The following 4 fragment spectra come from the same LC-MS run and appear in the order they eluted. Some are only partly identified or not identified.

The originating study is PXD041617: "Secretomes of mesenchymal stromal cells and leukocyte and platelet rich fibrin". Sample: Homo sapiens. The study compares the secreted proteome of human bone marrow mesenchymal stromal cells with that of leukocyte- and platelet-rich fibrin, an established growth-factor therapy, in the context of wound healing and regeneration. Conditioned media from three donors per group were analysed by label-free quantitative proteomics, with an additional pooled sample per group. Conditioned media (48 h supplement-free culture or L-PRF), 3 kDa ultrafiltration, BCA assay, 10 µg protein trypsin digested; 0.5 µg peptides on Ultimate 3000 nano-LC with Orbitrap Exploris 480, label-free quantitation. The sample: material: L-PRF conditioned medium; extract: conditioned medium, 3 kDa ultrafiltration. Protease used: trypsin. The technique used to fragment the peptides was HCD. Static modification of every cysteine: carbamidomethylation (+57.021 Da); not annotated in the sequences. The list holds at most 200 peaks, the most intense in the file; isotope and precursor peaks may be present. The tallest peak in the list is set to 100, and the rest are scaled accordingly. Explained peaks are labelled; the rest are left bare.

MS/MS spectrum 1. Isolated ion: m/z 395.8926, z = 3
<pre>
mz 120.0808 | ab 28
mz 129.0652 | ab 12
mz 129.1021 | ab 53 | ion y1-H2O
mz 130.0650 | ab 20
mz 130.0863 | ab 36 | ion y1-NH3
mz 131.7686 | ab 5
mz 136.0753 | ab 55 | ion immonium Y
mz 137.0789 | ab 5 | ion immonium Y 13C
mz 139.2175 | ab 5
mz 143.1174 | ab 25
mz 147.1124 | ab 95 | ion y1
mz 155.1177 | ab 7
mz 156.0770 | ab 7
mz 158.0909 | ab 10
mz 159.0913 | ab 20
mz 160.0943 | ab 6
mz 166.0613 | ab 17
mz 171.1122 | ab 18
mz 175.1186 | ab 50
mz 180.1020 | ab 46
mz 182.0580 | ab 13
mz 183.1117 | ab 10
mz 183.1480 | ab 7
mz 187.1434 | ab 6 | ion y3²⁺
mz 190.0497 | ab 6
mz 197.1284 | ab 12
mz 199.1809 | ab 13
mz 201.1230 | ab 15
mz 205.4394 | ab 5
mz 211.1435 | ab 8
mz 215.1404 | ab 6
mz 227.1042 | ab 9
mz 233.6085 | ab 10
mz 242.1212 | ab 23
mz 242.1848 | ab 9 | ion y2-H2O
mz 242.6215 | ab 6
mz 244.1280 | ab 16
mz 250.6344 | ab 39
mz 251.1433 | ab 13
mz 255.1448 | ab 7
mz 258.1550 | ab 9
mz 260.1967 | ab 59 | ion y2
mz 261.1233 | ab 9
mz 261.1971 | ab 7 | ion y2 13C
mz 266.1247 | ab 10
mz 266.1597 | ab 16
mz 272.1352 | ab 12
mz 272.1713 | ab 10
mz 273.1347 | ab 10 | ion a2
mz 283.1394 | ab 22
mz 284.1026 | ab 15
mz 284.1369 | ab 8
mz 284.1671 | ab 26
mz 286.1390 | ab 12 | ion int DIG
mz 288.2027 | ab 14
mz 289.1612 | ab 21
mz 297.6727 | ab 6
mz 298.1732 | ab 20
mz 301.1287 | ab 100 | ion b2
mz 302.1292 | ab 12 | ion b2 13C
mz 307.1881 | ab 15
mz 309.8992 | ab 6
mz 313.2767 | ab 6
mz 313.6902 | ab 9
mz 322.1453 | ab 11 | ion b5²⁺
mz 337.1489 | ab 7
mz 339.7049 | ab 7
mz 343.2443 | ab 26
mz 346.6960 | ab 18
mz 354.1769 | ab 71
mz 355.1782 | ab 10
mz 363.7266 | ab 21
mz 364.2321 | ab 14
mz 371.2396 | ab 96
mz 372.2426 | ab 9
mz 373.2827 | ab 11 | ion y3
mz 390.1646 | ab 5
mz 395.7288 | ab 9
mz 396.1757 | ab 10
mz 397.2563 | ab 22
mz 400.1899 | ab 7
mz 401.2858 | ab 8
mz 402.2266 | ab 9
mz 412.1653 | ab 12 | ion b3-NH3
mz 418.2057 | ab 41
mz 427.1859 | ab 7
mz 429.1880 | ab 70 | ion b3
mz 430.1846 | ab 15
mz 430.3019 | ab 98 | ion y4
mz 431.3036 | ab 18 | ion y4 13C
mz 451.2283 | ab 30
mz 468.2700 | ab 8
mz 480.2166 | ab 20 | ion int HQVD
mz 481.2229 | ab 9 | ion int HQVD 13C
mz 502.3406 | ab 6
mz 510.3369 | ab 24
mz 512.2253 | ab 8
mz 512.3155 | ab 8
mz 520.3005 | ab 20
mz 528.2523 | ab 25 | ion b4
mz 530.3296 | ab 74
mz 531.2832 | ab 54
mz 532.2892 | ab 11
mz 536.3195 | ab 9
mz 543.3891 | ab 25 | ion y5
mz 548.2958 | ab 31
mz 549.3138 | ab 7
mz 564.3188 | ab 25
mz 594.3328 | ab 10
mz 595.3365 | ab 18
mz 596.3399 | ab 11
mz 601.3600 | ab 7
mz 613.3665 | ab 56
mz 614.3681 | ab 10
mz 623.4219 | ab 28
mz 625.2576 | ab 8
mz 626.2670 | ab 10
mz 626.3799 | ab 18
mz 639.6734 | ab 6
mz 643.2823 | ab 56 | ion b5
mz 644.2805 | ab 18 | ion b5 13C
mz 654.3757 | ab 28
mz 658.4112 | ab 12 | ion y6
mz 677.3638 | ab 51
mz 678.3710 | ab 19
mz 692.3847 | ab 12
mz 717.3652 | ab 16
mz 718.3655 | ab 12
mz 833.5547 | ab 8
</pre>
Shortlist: {"YHQVDIGLIK": "99%"}
Mods: none; Mass error: +0.5 ppm; Cleavages seen: 8 of 9; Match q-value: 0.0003; Termini: one end was not made by the enzyme; Stretches of unproven order: Y1-H2

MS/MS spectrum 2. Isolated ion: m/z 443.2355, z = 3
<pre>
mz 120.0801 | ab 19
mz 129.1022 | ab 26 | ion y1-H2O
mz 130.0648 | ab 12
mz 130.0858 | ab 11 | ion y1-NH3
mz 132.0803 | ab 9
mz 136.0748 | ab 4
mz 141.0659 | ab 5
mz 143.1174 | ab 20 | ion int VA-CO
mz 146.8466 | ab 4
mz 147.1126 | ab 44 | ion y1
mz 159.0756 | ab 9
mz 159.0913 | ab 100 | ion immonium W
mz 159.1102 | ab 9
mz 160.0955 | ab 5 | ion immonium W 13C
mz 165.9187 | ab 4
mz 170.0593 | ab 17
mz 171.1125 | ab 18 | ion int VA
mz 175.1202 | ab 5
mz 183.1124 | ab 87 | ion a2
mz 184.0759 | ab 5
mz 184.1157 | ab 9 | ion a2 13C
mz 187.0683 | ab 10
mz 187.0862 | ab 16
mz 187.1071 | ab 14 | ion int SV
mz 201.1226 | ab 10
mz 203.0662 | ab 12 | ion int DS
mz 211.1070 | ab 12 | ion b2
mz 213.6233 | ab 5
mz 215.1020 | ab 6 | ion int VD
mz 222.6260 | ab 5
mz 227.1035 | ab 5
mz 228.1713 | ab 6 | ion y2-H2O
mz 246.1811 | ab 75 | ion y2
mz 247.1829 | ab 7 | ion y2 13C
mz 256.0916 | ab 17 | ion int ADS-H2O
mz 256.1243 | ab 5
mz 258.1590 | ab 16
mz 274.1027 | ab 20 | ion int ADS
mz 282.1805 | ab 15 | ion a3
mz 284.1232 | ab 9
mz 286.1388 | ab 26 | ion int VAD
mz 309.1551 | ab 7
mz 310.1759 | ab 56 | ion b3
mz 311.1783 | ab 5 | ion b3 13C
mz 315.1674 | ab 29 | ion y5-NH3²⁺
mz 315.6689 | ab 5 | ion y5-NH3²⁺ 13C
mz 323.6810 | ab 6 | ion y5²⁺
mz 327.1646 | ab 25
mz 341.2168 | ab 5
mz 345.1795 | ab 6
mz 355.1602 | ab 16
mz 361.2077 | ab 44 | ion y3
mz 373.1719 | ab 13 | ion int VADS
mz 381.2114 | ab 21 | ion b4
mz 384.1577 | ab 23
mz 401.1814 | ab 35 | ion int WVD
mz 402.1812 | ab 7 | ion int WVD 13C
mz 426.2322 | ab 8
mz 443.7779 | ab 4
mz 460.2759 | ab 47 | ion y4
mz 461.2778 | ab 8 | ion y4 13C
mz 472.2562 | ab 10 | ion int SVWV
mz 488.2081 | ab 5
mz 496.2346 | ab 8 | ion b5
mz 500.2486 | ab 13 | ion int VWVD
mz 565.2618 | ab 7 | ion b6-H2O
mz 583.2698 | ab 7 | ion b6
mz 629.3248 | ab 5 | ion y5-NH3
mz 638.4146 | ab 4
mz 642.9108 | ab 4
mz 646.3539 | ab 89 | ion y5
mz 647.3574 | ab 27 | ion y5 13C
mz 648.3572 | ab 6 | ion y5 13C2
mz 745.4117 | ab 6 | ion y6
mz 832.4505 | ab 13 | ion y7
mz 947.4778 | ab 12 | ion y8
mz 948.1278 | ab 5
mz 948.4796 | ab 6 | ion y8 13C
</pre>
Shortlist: {"(-18.01)-EVVADSVWVDVK": "75%", "another sequence or form": "25%"}

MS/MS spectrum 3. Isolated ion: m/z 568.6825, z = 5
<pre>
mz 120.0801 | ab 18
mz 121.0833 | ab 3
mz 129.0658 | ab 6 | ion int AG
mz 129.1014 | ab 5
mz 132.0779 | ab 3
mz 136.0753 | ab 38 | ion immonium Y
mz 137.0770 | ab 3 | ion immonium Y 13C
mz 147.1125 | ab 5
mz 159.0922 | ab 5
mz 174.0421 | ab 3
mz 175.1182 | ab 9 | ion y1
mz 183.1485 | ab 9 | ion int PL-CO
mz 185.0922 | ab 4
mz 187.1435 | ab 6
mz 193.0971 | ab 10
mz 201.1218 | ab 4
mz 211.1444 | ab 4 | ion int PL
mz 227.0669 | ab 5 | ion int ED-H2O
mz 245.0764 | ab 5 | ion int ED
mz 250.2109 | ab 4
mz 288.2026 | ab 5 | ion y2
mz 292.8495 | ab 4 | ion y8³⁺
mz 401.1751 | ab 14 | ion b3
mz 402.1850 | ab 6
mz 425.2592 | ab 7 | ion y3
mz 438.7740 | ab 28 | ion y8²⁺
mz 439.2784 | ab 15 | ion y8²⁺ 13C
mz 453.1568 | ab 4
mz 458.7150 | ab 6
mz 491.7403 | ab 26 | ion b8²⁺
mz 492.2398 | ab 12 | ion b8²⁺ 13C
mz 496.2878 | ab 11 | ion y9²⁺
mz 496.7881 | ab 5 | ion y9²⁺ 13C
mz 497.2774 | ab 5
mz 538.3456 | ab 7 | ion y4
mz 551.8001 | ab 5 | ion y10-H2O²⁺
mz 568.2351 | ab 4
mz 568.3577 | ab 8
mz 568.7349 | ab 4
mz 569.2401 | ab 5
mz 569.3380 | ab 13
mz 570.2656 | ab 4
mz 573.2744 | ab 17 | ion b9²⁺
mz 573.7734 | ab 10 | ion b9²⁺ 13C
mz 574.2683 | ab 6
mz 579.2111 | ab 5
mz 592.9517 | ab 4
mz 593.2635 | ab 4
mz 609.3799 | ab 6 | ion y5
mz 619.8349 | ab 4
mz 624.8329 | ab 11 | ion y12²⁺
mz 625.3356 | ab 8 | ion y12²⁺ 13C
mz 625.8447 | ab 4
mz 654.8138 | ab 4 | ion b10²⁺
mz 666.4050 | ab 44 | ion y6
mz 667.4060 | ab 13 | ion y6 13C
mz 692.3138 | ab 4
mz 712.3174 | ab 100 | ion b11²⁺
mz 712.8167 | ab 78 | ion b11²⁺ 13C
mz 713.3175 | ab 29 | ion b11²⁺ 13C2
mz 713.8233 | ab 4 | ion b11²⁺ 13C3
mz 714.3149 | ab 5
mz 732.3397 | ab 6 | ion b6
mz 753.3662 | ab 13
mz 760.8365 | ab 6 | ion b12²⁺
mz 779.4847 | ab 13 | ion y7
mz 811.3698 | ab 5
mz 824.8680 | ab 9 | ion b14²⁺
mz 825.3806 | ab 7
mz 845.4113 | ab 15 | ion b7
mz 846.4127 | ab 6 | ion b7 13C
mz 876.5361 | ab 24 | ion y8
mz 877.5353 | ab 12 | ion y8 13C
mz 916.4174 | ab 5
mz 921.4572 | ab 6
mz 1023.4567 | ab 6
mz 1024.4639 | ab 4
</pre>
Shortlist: {"REDPAYLHYYDPAGAEDPLGAIHLR": "99%"}
Mods: none; Mass error: +1.3 ppm; Cleavages seen: 19 of 24; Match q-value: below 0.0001; Termini: one end was not made by the enzyme; Stretches of unproven order: R1-D3, P4-Y6, A15-E16

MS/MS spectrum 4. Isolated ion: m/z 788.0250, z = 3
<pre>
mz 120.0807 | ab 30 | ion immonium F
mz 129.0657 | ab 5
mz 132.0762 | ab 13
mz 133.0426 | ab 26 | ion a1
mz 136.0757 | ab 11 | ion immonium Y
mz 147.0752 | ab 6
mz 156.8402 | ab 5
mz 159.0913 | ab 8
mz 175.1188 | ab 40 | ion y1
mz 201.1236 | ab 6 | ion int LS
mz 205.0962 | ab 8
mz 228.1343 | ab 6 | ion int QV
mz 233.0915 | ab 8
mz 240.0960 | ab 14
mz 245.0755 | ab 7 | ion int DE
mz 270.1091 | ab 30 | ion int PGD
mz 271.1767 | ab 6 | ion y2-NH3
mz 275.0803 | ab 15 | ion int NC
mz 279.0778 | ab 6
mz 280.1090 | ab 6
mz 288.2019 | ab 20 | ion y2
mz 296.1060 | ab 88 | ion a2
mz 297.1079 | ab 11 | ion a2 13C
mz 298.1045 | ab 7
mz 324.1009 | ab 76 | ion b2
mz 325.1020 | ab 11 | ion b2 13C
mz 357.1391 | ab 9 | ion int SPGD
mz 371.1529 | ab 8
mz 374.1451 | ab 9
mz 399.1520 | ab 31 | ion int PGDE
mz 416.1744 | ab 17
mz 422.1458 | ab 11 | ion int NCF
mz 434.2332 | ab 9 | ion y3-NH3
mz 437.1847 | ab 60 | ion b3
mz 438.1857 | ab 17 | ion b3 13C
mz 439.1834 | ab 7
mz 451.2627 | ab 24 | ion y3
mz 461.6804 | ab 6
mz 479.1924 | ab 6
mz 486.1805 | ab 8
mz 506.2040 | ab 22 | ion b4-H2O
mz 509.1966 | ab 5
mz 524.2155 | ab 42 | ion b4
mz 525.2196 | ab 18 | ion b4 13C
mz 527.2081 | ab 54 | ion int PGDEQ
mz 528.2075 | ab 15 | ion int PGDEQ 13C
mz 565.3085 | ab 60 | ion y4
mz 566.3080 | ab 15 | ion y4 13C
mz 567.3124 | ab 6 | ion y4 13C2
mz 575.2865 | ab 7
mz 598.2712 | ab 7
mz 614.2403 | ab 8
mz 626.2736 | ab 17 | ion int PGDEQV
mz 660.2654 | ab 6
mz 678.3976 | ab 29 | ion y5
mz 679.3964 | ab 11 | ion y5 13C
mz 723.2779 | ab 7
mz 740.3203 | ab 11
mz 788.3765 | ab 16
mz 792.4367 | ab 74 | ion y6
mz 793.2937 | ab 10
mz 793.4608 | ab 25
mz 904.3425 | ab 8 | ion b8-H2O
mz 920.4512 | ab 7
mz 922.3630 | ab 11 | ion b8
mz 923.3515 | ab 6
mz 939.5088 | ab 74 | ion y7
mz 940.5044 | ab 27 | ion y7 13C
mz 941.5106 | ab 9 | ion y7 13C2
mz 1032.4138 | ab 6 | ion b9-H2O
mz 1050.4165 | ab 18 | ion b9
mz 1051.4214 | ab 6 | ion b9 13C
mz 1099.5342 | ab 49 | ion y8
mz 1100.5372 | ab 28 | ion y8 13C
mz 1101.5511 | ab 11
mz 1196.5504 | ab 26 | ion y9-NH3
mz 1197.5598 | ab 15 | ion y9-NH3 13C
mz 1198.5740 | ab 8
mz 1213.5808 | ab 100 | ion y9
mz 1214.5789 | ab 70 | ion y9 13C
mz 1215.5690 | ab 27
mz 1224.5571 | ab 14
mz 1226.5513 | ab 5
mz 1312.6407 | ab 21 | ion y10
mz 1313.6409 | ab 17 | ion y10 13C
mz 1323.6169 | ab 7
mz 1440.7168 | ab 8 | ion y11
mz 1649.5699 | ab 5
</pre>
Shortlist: {"CYLSPGDEQVNCFNINYLR": "99%"}
Mods: only the fixed ones; Mass error: +0.6 ppm; Cleavages seen: 14 of 18; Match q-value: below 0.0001; Termini: one end was not made by the enzyme; Stretches of unproven order: C1-Y2, P5-E8